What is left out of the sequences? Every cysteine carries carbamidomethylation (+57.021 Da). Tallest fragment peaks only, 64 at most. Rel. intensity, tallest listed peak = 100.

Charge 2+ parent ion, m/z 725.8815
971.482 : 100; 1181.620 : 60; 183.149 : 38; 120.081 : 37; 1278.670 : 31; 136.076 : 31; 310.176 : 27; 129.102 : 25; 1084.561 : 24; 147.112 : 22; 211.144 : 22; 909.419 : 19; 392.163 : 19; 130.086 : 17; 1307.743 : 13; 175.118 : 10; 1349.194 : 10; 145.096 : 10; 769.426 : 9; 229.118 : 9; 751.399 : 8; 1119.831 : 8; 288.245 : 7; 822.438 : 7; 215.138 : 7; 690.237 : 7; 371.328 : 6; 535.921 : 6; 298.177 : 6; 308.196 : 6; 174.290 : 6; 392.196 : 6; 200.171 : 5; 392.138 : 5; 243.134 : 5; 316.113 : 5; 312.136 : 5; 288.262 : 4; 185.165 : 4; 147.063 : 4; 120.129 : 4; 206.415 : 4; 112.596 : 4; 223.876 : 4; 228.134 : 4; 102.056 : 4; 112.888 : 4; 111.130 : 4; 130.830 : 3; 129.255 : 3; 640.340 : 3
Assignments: {"y1 +K": 147.112, "y2 +Y": 310.176, "y6": 769.426, "y8 +SD": 971.482, "y9 +I": 1084.561, "y10 +P": 1181.620, "y11 +P": 1278.670, "y1-H2O": 129.102, "y1-NH3": 130.086, "a2": 145.096, "internal-PI-CO": 183.149, "internal-PI": 211.144, "internal-DL": 229.118, "internal-PIS": 298.177, "internal-PPI": 308.196, "immonium F": 120.081, "immonium Y": 136.076}
Best hit: TAPPISDLQAFYK (firm)
Elemental formula: C68H103N15O20
Calculated mass: 1449.7504 Da
Share of listed intensity explained: 69%
Protein match: arginine--tRNA ligase (A0A3Q0KM63)
Position in protein: 64-76

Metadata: Sample origin: Schistosoma mansoni. Recorded for this sample: material: esophageal fragment of adult worm; time: adult, 45 days after mouse infection. The digestion used trypsin. Acquisition was done on Q Exactive HF.